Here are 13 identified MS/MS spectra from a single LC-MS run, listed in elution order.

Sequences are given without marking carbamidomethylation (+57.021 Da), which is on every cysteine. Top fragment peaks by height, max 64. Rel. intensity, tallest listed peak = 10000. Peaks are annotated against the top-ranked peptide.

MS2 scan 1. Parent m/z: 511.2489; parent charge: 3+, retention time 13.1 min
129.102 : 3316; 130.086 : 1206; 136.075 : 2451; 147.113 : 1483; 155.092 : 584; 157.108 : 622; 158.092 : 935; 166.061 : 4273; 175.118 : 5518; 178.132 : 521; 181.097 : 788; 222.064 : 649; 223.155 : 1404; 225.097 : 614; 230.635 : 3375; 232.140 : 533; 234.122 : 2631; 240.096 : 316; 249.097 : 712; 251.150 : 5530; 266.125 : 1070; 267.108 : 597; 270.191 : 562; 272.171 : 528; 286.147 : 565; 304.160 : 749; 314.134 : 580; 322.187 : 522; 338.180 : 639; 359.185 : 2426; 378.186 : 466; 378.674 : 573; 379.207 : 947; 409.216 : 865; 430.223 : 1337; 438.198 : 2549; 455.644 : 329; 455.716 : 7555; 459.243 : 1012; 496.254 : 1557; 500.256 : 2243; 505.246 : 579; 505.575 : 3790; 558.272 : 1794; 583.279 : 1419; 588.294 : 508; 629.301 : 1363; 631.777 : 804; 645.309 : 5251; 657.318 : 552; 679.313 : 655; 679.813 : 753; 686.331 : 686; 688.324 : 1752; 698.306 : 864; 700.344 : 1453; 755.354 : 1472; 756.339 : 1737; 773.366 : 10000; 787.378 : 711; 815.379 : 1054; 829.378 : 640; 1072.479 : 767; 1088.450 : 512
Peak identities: [(175.118, "y1"), (304.160, "y2"), (230.635, "y3++"), (359.185, "y6++"), (631.777, "y10++"), (688.324, "y11++"), (270.191, "b2"), (430.223, "b3"), (558.272, "b4"), (686.331, "b5"), (815.379, "b6"), (1072.479, "b9"), (679.313, "b11++"), (157.108, "y1-H2O"), (158.092, "y1-NH3"), (286.147, "y2-H2O"), (629.301, "y5-NH3"), (700.344, "y6-NH3"), (829.378, "y7-NH3"), (679.813, "y11-NH3++"), (787.378, "a6"), (505.246, "p-H2O+++"), (505.575, "p-NH3+++")]
Plausible peptides: {"RLCQQEAADRER": 0.99}
Mass error: -4.7 ppm; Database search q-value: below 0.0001; Observed mass: 1530.725 Da; Order taken from the database: A7-D9

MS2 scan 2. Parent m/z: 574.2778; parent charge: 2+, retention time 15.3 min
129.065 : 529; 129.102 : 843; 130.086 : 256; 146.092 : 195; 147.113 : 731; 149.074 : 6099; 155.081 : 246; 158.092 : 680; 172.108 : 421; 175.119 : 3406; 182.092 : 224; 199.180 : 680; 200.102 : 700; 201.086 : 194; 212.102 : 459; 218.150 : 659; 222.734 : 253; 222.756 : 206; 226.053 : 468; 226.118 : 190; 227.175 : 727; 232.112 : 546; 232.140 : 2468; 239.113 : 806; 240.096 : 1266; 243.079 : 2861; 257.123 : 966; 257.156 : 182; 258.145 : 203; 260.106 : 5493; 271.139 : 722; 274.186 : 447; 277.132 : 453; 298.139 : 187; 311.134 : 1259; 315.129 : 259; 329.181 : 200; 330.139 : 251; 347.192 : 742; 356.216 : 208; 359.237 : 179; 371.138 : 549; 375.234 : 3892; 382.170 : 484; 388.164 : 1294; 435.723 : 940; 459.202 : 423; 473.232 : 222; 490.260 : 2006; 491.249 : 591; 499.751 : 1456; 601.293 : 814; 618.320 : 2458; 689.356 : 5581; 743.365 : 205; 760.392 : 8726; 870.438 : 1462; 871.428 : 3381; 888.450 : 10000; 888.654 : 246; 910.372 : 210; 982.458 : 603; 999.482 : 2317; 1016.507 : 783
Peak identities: [(175.119, "y1"), (274.186, "y2"), (375.234, "y3"), (490.260, "y4"), (618.320, "y5"), (689.356, "y6"), (760.392, "y7"), (888.450, "y8"), (1016.507, "y9"), (260.106, "b2"), (388.164, "b3"), (459.202, "b4"), (158.092, "y1-NH3"), (473.232, "y4-NH3"), (601.293, "y5-NH3"), (743.365, "y7-NH3"), (870.438, "y8-H2O"), (871.428, "y8-NH3"), (435.723, "y8-H2O++"), (999.482, "y9-NH3"), (499.751, "y9-H2O++"), (243.079, "b2-NH3"), (371.138, "b3-NH3"), (232.112, "a2"), (172.108, "int QA-CO"), (200.102, "int QA"), (257.123, "int QQ"), (271.139, "int QAA"), (315.129, "int AQD")]
Plausible peptides: {"MQQAAQDTVR": 0.99}
Mass error: -3.6 ppm; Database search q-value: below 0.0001; Observed mass: 1146.541 Da; Order taken from the database: none

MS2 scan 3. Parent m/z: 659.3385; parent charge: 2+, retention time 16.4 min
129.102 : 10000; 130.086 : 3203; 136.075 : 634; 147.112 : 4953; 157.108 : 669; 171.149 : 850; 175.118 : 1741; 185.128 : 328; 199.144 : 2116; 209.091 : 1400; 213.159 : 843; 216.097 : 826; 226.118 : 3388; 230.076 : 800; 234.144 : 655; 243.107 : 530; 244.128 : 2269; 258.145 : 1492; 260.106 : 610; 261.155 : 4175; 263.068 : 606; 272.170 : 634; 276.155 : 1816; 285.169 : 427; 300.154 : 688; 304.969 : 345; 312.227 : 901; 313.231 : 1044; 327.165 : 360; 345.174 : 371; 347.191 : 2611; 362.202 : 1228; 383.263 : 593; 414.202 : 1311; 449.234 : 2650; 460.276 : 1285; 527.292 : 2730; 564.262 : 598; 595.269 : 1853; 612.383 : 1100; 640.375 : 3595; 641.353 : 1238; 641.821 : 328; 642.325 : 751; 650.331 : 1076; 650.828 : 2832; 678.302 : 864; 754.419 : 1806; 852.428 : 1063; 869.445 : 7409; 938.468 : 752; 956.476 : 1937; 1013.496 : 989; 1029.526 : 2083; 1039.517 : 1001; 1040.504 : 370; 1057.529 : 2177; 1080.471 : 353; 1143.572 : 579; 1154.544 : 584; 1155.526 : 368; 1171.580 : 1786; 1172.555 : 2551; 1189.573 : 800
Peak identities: [(147.112, "y1"), (261.155, "y2"), (362.202, "y3"), (449.234, "y4"), (564.262, "y5"), (678.302, "y6"), (285.169, "b2"), (527.292, "b4"), (640.375, "b5"), (754.419, "b6"), (869.445, "b7"), (956.476, "b8"), (1057.529, "b9"), (129.102, "y1-H2O"), (130.086, "y1-NH3"), (244.128, "y2-NH3"), (345.174, "y3-NH3"), (938.468, "b8-H2O"), (1039.517, "b9-H2O"), (1040.504, "b9-NH3"), (1154.544, "b10-NH3"), (612.383, "a5"), (1029.526, "a9"), (650.331, "p-H2O++"), (650.828, "p-NH3++"), (216.097, "int TN"), (230.076, "int ND")]
Plausible peptides: {"RQELINDSTNK": 0.99}
Mass error: -4.5 ppm; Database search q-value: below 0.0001; Observed mass: 1316.662 Da; Order taken from the database: R1-Q2, E3-L4

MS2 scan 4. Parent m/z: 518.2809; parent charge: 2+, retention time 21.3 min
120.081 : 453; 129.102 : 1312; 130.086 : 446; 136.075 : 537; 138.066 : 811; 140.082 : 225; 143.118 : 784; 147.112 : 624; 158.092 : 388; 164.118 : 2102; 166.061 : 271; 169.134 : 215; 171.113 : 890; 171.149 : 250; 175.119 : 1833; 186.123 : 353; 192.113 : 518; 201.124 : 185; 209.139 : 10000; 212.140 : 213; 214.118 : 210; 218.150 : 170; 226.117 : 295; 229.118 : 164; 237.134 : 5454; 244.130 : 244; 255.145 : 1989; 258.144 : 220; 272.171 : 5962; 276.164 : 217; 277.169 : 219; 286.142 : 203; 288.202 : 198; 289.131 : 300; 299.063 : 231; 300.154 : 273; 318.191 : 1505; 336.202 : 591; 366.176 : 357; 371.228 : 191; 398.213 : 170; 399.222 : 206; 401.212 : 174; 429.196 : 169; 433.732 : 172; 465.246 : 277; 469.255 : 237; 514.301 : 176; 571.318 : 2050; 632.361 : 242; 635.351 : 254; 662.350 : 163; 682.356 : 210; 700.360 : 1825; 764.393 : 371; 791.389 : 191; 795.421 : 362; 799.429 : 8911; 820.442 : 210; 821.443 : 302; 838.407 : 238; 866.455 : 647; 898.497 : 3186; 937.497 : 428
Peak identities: [(175.119, "y1"), (272.171, "y2"), (401.212, "y3"), (514.301, "y4"), (571.318, "y5"), (700.360, "y6"), (799.429, "y7"), (898.497, "y8"), (237.134, "b2"), (336.202, "b3"), (465.246, "b4"), (635.351, "b6"), (764.393, "b7"), (158.092, "y1-NH3"), (255.145, "y2-NH3"), (682.356, "y6-H2O"), (318.191, "b3-H2O"), (209.139, "a2"), (201.124, "int VE-CO"), (229.118, "int VE"), (300.154, "int EGL"), (399.222, "int VEGL"), (429.196, "int EGLE")]
Plausible peptides: {"HVVEGLEPR": 0.99}
Mass error: -3.5 ppm; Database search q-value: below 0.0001; Observed mass: 1034.547 Da; Order taken from the database: none
Another precursor seems to contribute: VAAYDKLEK (2+, m/z 518.79): y1 147.112, b2 171.113, y5 632.361, y6 795.421, y7 866.455, y8 937.497

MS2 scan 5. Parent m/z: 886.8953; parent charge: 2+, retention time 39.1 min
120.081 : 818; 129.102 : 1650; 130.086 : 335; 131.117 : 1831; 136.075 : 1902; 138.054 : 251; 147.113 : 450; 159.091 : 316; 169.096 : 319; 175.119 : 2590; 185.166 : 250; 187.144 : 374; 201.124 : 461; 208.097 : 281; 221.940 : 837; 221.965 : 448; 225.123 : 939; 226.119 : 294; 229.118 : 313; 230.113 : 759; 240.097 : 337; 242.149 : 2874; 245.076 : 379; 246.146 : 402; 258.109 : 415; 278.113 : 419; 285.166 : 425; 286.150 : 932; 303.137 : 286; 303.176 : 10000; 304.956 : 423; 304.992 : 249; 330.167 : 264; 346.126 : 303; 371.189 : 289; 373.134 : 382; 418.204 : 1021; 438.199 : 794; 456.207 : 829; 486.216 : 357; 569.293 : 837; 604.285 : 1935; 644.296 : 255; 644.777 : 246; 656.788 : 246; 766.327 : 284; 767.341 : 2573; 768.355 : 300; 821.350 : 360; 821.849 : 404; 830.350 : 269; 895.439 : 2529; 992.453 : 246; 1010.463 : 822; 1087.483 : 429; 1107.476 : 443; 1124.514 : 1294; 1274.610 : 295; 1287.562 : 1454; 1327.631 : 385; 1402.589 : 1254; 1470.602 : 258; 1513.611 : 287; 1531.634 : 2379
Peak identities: [(175.119, "y1"), (303.176, "y2"), (418.204, "y3"), (604.285, "y4"), (767.341, "y5"), (895.439, "y6"), (1010.463, "y7"), (1124.514, "y8"), (1287.562, "y9"), (644.296, "y9++"), (1402.589, "y10"), (1531.634, "y11"), (766.327, "y11++"), (830.350, "y12++"), (242.149, "b2"), (371.189, "b3"), (486.216, "b4"), (1470.602, "b11"), (285.166, "y2-H2O"), (286.150, "y2-NH3"), (992.453, "y7-H2O"), (1107.476, "y8-NH3"), (1513.611, "y11-H2O"), (821.350, "y12-H2O++"), (821.849, "y12-NH3++"), (225.123, "b2-NH3"), (230.113, "int QE-CO"), (240.097, "int QE-H2O"), (245.076, "int ED"), (258.109, "int QE"), (278.113, "int YN"), (373.134, "int QED"), (136.075, "immonium Y"), (159.091, "immonium W")]
Plausible peptides: {"IQEDYNDKYWDQR": 0.99}
Mass error: -2.3 ppm; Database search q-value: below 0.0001; Observed mass: 1771.776 Da; Order taken from the database: none

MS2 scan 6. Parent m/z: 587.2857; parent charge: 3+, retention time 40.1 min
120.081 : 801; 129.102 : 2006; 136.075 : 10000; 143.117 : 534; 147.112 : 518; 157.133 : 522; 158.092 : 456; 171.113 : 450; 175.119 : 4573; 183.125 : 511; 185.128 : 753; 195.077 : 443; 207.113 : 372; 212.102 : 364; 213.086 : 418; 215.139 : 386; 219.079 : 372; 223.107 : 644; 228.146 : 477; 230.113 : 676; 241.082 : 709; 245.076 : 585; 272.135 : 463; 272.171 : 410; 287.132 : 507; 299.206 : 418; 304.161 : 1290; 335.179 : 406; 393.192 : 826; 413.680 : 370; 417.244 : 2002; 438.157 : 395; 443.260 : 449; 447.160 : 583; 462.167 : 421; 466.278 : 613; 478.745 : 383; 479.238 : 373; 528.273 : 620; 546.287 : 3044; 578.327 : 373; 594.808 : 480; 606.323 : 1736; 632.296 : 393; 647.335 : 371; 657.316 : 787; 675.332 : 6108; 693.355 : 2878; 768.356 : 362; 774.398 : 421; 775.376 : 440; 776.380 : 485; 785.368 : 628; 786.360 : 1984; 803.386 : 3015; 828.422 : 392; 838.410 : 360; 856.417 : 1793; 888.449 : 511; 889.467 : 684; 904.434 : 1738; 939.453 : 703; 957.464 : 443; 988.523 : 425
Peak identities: [(175.119, "y1"), (304.161, "y2"), (417.244, "y3"), (546.287, "y4"), (675.332, "y5"), (803.386, "y6"), (904.434, "y7"), (299.206, "b3"), (443.260, "b5"), (606.323, "b6"), (693.355, "b7"), (856.417, "b8"), (957.464, "b9"), (479.238, "b9++"), (158.092, "y1-NH3"), (287.132, "y2-NH3"), (528.273, "y4-H2O"), (657.316, "y5-H2O"), (786.360, "y6-NH3"), (393.192, "y6-H2O++"), (838.410, "b8-H2O"), (939.453, "b9-H2O"), (578.327, "a6"), (828.422, "a8"), (143.117, "int GI-CO"), (171.113, "int GI"), (212.102, "int TQ-H2O"), (230.113, "int TQ"), (136.075, "immonium Y")]
Plausible peptides: {"KGISGYSYTQEELER": 0.99}
Mass error: -4.1 ppm; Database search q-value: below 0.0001; Observed mass: 1758.835 Da; Order taken from the database: K1-I3, S4-G5

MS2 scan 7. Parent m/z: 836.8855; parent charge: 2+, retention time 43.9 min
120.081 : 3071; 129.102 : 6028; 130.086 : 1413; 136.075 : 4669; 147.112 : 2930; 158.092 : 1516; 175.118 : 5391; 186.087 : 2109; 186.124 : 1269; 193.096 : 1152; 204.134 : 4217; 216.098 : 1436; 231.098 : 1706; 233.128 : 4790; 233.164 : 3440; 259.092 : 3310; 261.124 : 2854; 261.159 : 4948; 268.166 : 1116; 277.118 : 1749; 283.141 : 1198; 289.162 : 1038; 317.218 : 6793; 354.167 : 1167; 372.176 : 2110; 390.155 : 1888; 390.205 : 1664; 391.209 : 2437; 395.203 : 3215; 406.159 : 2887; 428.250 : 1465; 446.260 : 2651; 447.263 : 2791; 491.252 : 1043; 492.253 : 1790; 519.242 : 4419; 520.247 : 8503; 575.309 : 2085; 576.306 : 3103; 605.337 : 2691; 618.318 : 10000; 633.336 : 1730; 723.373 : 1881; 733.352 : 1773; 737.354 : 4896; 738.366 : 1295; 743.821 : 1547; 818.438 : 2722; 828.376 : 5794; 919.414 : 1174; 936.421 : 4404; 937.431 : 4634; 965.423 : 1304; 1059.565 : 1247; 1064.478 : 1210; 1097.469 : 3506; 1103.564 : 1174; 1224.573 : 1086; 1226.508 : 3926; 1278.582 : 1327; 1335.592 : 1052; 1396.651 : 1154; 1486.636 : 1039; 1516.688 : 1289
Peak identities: [(175.118, "y1"), (395.203, "y3"), (737.354, "y6"), (1224.573, "y10"), (1516.688, "y12"), (936.421, "b7"), (1278.582, "b10"), (1335.592, "b11"), (158.092, "y1-NH3"), (919.414, "b7-NH3"), (828.376, "p-NH3++"), (136.075, "immonium Y"), (937.431, "b7 M+1")]
Plausible peptides: {"RYEMLQDNVEGYR": 0.99}
Mass error: -6.6 ppm; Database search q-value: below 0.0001; Observed mass: 1671.756 Da; Order taken from the database: Y2-E3, M4-D7, N8-E10

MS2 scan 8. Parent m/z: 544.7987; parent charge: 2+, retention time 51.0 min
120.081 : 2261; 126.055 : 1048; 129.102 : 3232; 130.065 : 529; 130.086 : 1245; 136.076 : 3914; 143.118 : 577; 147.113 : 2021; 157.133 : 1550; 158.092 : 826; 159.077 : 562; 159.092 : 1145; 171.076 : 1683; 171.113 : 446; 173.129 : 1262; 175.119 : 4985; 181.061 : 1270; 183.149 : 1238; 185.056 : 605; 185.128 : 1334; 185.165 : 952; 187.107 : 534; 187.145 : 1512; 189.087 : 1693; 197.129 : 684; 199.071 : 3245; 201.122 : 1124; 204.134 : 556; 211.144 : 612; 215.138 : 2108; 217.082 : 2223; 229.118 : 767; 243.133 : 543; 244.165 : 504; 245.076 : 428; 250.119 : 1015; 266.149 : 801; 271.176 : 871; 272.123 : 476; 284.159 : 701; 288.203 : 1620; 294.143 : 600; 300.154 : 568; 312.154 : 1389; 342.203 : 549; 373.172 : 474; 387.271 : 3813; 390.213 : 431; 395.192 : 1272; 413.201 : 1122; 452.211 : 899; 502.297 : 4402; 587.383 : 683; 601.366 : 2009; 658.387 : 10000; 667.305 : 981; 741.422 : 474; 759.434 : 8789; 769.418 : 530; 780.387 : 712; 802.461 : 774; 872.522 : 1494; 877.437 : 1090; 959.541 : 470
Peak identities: [(175.119, "y1"), (288.203, "y2"), (387.271, "y3"), (502.297, "y4"), (601.366, "y5"), (658.387, "y6"), (759.434, "y7"), (872.522, "y8"), (217.082, "b2"), (158.092, "y1-NH3"), (271.176, "y2-NH3"), (741.422, "y7-H2O"), (199.071, "b2-H2O"), (312.154, "b3-H2O"), (413.201, "b4-H2O"), (189.087, "a2"), (159.077, "int TG"), (173.129, "int SL-CO"), (187.145, "int LT-CO"), (197.129, "int LT-H2O"), (201.122, "int SL"), (215.138, "int LT"), (272.123, "int GVD"), (373.172, "int TGVD")]
Plausible peptides: {"ESLTGVDVLR": 0.99}
Mass error: -4.1 ppm; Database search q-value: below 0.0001; Observed mass: 1087.583 Da; Order taken from the database: E1-S2

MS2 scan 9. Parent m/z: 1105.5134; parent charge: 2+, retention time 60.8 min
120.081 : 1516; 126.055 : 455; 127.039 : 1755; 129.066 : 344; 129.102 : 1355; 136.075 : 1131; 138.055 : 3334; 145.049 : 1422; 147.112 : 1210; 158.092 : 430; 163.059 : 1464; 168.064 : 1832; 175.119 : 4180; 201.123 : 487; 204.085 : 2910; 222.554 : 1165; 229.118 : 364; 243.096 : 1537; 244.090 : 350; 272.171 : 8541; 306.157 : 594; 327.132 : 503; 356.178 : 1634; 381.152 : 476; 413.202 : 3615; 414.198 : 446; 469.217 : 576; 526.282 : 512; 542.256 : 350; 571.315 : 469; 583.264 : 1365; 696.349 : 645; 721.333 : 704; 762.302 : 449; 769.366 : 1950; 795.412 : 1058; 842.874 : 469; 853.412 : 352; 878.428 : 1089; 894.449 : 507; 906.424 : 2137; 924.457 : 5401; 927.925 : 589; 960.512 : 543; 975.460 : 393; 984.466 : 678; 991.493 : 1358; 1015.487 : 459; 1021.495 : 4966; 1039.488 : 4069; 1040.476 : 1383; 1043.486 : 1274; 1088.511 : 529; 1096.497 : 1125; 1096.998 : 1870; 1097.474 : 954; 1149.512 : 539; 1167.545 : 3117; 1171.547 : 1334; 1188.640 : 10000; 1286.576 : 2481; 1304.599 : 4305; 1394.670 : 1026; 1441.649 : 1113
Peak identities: [(175.119, "y1"), (306.157, "y2"), (469.217, "y3"), (583.264, "y4"), (696.349, "y5"), (795.412, "y6"), (924.457, "y7"), (1039.488, "y8"), (1167.545, "y9"), (1304.599, "y10"), (1441.649, "y11"), (721.333, "y11++"), (842.874, "y13++"), (927.925, "y15++"), (984.466, "y16++"), (243.096, "b2"), (356.178, "b3"), (413.202, "b4"), (526.282, "b5"), (769.366, "b7"), (906.424, "b8"), (1043.486, "b9"), (1171.547, "b10"), (1286.576, "b11"), (158.092, "y1-NH3"), (975.460, "y16-H2O++"), (1040.476, "y17-NH3++"), (878.428, "a8"), (1015.487, "a9"), (1096.497, "p-H2O++"), (1096.998, "p-NH3++"), (201.123, "int EV-CO"), (229.118, "int EV"), (244.090, "int NE"), (381.152, "int NEH"), (414.198, "int GLNE"), (136.075, "immonium Y")]
Plausible peptides: {"[+42.0106]-AELGLNEHHQDEVINYMR": 0.99}
Mass error: -4.5 ppm; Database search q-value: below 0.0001; Observed mass: 2209.012 Da; Order taken from the database: A1-E2, N6-E7

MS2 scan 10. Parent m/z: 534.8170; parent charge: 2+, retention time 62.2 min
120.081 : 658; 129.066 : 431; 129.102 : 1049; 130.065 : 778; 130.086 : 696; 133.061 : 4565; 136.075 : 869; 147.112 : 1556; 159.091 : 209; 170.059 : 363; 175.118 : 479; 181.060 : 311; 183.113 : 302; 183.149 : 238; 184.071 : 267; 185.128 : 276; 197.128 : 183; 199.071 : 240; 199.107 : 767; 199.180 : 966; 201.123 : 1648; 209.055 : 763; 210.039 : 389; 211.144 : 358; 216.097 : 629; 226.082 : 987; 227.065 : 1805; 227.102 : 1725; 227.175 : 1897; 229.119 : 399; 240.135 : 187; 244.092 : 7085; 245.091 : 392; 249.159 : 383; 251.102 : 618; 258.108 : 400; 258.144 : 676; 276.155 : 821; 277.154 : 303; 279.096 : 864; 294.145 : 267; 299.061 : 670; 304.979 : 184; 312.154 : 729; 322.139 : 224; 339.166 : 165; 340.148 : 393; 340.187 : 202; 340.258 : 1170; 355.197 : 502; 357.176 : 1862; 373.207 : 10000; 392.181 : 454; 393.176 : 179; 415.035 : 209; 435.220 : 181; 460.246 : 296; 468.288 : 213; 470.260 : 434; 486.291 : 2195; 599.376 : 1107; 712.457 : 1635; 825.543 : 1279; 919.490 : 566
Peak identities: [(147.112, "y1"), (276.155, "y2"), (373.207, "y3"), (486.291, "y4"), (599.376, "y5"), (712.457, "y6"), (825.543, "y7"), (244.092, "b2"), (357.176, "b3"), (470.260, "b4"), (129.102, "y1-H2O"), (130.086, "y1-NH3"), (258.144, "y2-H2O"), (355.197, "y3-H2O"), (226.082, "b2-H2O"), (227.065, "b2-NH3"), (339.166, "b3-H2O"), (340.148, "b3-NH3"), (216.097, "a2"), (183.149, "int LP-CO"), (199.107, "int PE-CO"), (199.180, "int LL-CO"), (211.144, "int LP"), (227.102, "int PE"), (227.175, "int LL"), (340.187, "int LPE"), (340.258, "int LLL")]
Plausible peptides: {"DQLLLLPEK": 0.99}
Mass error: -3.0 ppm; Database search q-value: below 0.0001; Observed mass: 1067.619 Da; Order taken from the database: D1-Q2

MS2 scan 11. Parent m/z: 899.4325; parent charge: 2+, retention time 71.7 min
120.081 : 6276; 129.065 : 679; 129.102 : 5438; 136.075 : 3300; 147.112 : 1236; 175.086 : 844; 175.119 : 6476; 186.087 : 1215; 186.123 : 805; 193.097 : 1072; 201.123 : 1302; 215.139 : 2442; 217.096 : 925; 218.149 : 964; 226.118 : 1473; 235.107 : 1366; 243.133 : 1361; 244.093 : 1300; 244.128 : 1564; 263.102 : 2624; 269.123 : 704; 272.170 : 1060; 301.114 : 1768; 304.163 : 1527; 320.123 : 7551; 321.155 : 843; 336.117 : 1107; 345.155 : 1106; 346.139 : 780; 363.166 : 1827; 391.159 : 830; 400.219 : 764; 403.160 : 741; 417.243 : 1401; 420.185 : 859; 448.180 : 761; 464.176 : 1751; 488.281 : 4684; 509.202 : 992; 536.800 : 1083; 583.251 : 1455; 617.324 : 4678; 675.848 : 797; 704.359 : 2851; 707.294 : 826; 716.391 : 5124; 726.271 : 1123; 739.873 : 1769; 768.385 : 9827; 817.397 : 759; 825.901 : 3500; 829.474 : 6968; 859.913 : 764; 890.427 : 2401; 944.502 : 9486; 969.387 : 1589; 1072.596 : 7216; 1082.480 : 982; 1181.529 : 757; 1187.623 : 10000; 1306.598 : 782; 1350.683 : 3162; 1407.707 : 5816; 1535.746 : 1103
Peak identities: [(175.119, "y1"), (304.163, "y2"), (417.243, "y3"), (488.281, "y4"), (617.324, "y5"), (716.391, "y6"), (829.474, "y7"), (944.502, "y8"), (1072.596, "y9"), (536.800, "y9++"), (1187.623, "y10"), (1350.683, "y11"), (675.848, "y11++"), (1407.707, "y12"), (704.359, "y12++"), (739.873, "y13++"), (768.385, "y14++"), (825.901, "y15++"), (263.102, "b2"), (320.123, "b3"), (391.159, "b4"), (448.180, "b5"), (726.271, "b7"), (969.387, "b9"), (1082.480, "b10"), (400.219, "y3-NH3"), (817.397, "y15-NH3++"), (235.107, "a2"), (363.166, "a4"), (420.185, "a5"), (890.427, "p-H2O++"), (129.065, "int GA"), (186.087, "int GAG"), (215.139, "int LE-CO"), (243.133, "int LE"), (244.093, "int DGA"), (244.128, "int DK"), (301.114, "int DGAG"), (336.117, "int GYD"), (120.081, "immonium F"), (136.075, "immonium Y")]
Plausible peptides: {"FDGAGYDKDLVEALER": 0.99}
Mass error: -4.3 ppm; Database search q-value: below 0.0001; Observed mass: 1796.850 Da; Order taken from the database: none

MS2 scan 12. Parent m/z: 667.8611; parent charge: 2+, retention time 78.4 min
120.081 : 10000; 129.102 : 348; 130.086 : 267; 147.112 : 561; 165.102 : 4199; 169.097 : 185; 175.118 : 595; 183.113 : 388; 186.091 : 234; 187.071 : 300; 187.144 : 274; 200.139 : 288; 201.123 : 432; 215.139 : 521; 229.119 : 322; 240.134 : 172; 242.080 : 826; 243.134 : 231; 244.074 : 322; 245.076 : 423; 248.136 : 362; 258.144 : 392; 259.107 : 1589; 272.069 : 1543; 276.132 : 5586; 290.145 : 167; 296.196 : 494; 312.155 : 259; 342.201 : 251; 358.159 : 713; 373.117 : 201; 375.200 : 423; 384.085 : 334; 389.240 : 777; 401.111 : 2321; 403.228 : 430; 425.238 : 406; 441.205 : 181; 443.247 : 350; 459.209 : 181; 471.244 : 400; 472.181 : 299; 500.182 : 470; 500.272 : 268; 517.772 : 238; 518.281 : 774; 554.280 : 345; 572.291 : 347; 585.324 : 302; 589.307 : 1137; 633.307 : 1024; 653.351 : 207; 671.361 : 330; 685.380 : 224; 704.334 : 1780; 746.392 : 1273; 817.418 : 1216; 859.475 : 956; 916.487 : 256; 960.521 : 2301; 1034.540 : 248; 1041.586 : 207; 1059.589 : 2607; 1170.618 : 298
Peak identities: [(147.112, "y1"), (389.240, "y3"), (518.281, "y4"), (633.307, "y5"), (746.392, "y6"), (859.475, "y7"), (960.521, "y8"), (276.132, "b2"), (375.200, "b3"), (129.102, "y1-H2O"), (130.086, "y1-NH3"), (258.144, "y2-H2O"), (500.272, "y4-H2O"), (1041.586, "y9-H2O"), (585.324, "y10-H2O++"), (259.107, "b2-NH3"), (248.136, "a2"), (183.113, "int VT-H2O"), (187.144, "int TL-CO"), (201.123, "int VT"), (215.139, "int TL"), (229.119, "int LD"), (243.134, "int EL"), (245.076, "int DE"), (342.201, "int LLD"), (358.159, "int LDE"), (443.247, "int TLLD"), (471.244, "int LLDE"), (120.081, "immonium F")]
Plausible peptides: {"FQVTLLDELEK": 0.99}
Mass error: -4.0 ppm; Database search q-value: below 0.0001; Observed mass: 1333.708 Da; Order taken from the database: F1-Q2, L9-E10

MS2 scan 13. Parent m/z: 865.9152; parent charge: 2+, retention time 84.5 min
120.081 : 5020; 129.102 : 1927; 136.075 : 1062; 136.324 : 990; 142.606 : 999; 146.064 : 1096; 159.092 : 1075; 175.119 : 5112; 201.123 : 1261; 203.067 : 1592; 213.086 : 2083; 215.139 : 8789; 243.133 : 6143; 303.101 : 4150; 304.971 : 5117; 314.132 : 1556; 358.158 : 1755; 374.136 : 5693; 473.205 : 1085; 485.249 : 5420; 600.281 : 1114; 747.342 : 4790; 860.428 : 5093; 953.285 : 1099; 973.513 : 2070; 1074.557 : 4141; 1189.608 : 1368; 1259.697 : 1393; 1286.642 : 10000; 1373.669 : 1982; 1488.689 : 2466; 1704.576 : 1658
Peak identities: [(175.119, "y1"), (485.249, "y3"), (600.281, "y4"), (747.342, "y5"), (860.428, "y6"), (973.513, "y7"), (1074.557, "y8"), (1286.642, "y10"), (1373.669, "y11"), (1488.689, "y12"), (243.133, "b2"), (358.158, "b3"), (215.139, "a2"), (203.067, "int DS"), (213.086, "int PD"), (314.132, "int PDT"), (120.081, "immonium F"), (136.075, "immonium Y")]
Plausible peptides: {"LEDSPDTLLFDYFR": 0.99}
Mass error: -2.4 ppm; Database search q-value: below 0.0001; Observed mass: 1729.816 Da; Order taken from the database: L1-E2, P5-D6, Y12-F13

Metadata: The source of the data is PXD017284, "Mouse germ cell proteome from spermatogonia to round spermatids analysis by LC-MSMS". The sample is from Mus musculus. Recorded for this sample: material: male germ cells; time: round spermatids; fraction: fraction 1. enzyme=trypsin. MS/MS on Q Exactive HF, fragmentation by HCD.